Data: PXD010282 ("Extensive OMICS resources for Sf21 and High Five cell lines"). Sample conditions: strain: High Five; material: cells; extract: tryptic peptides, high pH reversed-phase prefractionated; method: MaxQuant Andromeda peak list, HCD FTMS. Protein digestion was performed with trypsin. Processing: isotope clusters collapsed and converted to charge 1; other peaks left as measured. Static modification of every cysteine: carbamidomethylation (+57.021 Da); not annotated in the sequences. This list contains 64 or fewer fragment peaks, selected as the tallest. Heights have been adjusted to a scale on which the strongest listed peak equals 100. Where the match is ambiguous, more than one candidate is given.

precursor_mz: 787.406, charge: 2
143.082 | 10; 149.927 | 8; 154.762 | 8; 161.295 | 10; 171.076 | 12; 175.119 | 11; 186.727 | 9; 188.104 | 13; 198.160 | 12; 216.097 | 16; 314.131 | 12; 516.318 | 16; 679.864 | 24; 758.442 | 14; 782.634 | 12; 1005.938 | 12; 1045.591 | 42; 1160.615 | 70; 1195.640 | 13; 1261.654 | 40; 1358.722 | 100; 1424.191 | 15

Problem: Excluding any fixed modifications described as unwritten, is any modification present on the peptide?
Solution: The answer is no.

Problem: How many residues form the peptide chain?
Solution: Number of residues: 14.

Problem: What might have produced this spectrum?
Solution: NTPTDSTVEIVIER, very strong

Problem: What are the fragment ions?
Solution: {"175.119": "y1", "516.318": "y4", "758.442": "y6", "1045.591": "y9", "1160.615": "y10", "1261.654": "y11", "1358.722": "y12", "679.864": "y12^2+", "216.097": "b2", "188.104": "a2"}

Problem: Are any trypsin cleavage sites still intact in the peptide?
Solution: There are none.